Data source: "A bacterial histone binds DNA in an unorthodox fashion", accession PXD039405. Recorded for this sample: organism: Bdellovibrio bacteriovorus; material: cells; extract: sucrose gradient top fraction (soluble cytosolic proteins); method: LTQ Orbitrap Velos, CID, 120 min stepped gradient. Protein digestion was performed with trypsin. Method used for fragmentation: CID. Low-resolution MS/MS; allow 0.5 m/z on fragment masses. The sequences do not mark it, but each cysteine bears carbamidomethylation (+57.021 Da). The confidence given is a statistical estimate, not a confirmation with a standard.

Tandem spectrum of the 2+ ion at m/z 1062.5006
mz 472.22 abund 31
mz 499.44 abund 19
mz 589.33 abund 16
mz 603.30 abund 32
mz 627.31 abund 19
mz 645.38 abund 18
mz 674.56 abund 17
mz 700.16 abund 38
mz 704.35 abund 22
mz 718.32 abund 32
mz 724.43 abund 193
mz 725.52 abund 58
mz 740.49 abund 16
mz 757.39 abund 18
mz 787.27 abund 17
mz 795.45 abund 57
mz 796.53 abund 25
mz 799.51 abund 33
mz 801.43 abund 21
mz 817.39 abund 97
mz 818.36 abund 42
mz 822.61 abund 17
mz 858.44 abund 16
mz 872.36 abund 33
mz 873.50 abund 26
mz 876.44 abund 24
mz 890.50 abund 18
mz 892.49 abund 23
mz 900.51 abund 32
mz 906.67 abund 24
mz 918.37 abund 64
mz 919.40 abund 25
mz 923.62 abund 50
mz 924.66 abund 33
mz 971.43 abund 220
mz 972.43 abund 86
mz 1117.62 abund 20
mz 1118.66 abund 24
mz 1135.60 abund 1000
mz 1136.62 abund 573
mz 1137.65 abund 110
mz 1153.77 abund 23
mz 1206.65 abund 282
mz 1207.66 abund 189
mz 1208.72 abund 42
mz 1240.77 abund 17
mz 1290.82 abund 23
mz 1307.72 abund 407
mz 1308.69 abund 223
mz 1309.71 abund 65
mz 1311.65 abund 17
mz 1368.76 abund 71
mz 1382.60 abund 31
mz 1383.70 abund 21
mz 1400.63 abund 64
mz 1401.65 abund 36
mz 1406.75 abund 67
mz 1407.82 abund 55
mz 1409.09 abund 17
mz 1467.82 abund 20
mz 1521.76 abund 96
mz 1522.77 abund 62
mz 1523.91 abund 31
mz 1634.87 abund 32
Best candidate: GMEGDIDVTAPDQAPQGPTPK (confidence 99%)
Mods: none
Formula: C89H142N24O34S
Monoisotopic mass: 2122.9841 Da
Cleavages seen: 9 of 20
Protein's organism: Bdellovibrio bacteriovorus
Residues the ladder does not order: G1-D5, P11-D12, P15-K21
Fragment assignments: {"724.43": "y7", "795.45": "y8", "923.62": "y9", "1135.60": "y11", "1206.65": "y12", "1307.72": "y13", "1406.75": "y14", "1521.76": "y15", "1634.87": "y16", "603.30": "b6", "718.32": "b7", "817.39": "b8", "918.37": "b9", "1400.63": "b14", "1117.62": "y11-H2O", "1118.66": "y11-NH3", "472.22": "b5-H2O", "700.16": "b7-H2O", "900.51": "b9-H2O", "971.43": "b10-H2O", "1382.60": "b14-H2O", "725.52": "y7 13C", "796.53": "y8 13C", "818.36": "b8 13C", "919.40": "b9 13C", "924.66": "y9 13C", "972.43": "b10-H2O 13C", "1136.62": "y11 13C", "1207.66": "y12 13C", "1308.69": "y13 13C", "1401.65": "b14 13C", "1407.82": "y14 13C", "1522.77": "y15 13C"}